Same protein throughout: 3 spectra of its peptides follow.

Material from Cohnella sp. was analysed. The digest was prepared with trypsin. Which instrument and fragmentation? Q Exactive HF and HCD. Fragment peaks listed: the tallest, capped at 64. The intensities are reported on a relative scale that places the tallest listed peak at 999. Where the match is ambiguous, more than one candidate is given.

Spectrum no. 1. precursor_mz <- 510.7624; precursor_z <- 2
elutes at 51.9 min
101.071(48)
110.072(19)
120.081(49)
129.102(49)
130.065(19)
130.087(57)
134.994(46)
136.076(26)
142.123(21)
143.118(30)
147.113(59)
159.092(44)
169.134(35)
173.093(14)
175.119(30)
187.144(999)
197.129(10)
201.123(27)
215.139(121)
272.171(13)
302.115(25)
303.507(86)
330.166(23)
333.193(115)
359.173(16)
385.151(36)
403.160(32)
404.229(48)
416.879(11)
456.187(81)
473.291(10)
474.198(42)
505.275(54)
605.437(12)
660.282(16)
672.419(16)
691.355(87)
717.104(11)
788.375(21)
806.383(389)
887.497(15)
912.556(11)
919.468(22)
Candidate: TIDWTAWK [99%]
Fragment assignments:
101.071(48) (?)
110.072(19) (?)
120.081(49) (?)
129.102(49) (y1-H2O+)
130.065(19) (?)
130.087(57) (y1-NH3+)
134.994(46) (?)
136.076(26) (?)
142.123(21) (?)
143.118(30) (?)
147.113(59) (y1+)
159.092(44) (imm W)
169.134(35) (?)
173.093(14) (internal TA)
175.119(30) (?)
187.144(999) (a2+)
197.129(10) (b2-H2O+)
201.123(27) (?)
215.139(121) (b2+)
272.171(13) (?)
302.115(25) (internal DW)
303.507(86) (?)
330.166(23) (b3+)
333.193(115) (y2+)
359.173(16) (internal WTA)
385.151(36) (internal DWT-H2O)
403.160(32) (internal DWT)
404.229(48) (y3+)
416.879(11) (?)
456.187(81) (?)
473.291(10) (?)
474.198(42) (internal DWTA)
505.275(54) (y4+)
605.437(12) (?)
660.282(16) (?)
672.419(16) (?)
691.355(87) (y5+)
717.104(11) (?)
788.375(21) (y6-H2O+)
806.383(389) (y6+)
887.497(15) (?)
912.556(11) (?)
919.468(22) (y7+)

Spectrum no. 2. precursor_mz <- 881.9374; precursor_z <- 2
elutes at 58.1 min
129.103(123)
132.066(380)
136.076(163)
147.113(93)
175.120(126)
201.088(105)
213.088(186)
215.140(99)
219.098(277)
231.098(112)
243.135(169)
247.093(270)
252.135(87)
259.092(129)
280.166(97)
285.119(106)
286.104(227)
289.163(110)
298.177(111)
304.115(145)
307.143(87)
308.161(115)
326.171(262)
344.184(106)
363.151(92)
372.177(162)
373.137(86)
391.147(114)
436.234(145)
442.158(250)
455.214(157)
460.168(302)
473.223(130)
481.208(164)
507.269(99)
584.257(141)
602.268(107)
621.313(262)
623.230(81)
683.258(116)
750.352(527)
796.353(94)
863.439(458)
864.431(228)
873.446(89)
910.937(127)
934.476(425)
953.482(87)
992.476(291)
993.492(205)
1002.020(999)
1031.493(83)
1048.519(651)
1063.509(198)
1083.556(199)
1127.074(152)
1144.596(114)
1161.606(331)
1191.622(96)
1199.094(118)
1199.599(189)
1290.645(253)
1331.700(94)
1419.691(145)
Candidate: ETLEELNAIENAFNR [99%]
Fragment assignments:
129.103(123) (?)
132.066(380) (?)
136.076(163) (?)
147.113(93) (?)
175.120(126) (y1+)
201.088(105) (?)
213.088(186) (b2-H2O+)
215.140(99) (internal TL)
219.098(277) (?)
231.098(112) (b2+)
243.135(169) (internal LE)
247.093(270) (?)
252.135(87) (?)
259.092(129) (internal EE)
280.166(97) (?)
285.119(106) (?)
286.104(227) (?)
289.163(110) (y2+)
298.177(111) (?)
304.115(145) (?)
307.143(87) (?)
308.161(115) (?)
326.171(262) (b3-H2O+)
344.184(106) (b3+)
363.151(92) (?)
372.177(162) (internal LEE)
373.137(86) (?)
391.147(114) (?)
436.234(145) (y3+)
442.158(250) (?)
455.214(157) (b4-H2O+)
460.168(302) (?)
473.223(130) (b4+)
481.208(164) (?)
507.269(99) (y4+)
584.257(141) (b5-H2O+)
602.268(107) (b5+)
621.313(262) (y5+)
623.230(81) (?)
683.258(116) (?)
750.352(527) (y6+)
796.353(94) (?)
863.439(458) (y7+)
864.431(228) (?)
873.446(89) (?)
910.937(127) (?)
934.476(425) (y8+)
953.482(87) (?)
992.476(291) (?)
993.492(205) (?)
1002.020(999) (?)
1031.493(83) (y9-NH3+)
1048.519(651) (y9+)
1063.509(198) (?)
1083.556(199) (?)
1127.074(152) (?)
1144.596(114) (?)
1161.606(331) (y10+)
1191.622(96) (?)
1199.094(118) (?)
1199.599(189) (?)
1290.645(253) (y11+)
1331.700(94) (?)
1419.691(145) (y12+)

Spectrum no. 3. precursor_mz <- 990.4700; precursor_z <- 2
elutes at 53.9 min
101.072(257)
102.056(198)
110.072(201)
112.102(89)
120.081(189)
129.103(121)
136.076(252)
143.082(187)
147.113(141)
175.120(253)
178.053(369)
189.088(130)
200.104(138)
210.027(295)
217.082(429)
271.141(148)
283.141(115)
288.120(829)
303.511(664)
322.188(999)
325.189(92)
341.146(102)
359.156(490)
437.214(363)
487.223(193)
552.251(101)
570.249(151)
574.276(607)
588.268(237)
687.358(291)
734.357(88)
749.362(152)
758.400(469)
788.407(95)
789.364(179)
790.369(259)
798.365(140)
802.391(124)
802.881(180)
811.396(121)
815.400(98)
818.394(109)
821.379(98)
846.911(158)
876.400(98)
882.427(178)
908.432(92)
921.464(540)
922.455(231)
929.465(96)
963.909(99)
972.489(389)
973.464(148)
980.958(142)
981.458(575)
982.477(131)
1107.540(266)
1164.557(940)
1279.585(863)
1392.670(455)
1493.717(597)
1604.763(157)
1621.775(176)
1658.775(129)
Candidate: SEAAQTLDGWYALHDFR [99%]
Fragment assignments:
101.072(257) (imm Q)
102.056(198) (imm E)
110.072(201) (imm H)
112.102(89) (?)
120.081(189) (imm F)
129.103(121) (?)
136.076(252) (imm Y)
143.082(187) (internal AA)
147.113(141) (?)
175.120(253) (y1+)
178.053(369) (?)
189.088(130) (a2+)
200.104(138) (internal AQ)
210.027(295) (?)
217.082(429) (b2+)
271.141(148) (internal AAQ)
283.141(115) (?)
288.120(829) (b3+)
303.511(664) (?)
322.188(999) (y2+)
325.189(92) (?)
341.146(102) (b4-H2O+)
359.156(490) (b4+)
437.214(363) (y3+)
487.223(193) (b5+)
552.251(101) (?)
570.249(151) (b6-H2O+)
574.276(607) (y4+)
588.268(237) (b6+)
687.358(291) (y5+)
734.357(88) (?)
749.362(152) (?)
758.400(469) (y6+)
788.407(95) (?)
789.364(179) (?)
790.369(259) (?)
798.365(140) (b8-H2O+)
802.391(124) (y13-H2O++)
802.881(180) (y13-NH3++)
811.396(121) (y13++)
815.400(98) (?)
818.394(109) (?)
821.379(98) (?)
846.911(158) (y14++)
876.400(98) (?)
882.427(178) (y15++)
908.432(92) (?)
921.464(540) (y7+)
922.455(231) (?)
929.465(96) (?)
963.909(99) (?)
972.489(389) (?)
973.464(148) (?)
980.958(142) (?)
981.458(575) (precursor-H2O++)
982.477(131) (?)
1107.540(266) (y8+)
1164.557(940) (y9+)
1279.585(863) (y10+)
1392.670(455) (y11+)
1493.717(597) (y12+)
1604.763(157) (y13-NH3+)
1621.775(176) (y13+)
1658.775(129) (?)

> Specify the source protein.
Coproheme decarboxylase (chdC, A0ABT6TBU5, Cohnella hashimotonis).

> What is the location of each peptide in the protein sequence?
SEAAQTLDGWYALHDFR (2-18), TIDWTAWK (19-26), ETLEELNAIENAFNR (77-91).

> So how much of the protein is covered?
That is 40 of 248 residues, so 16%.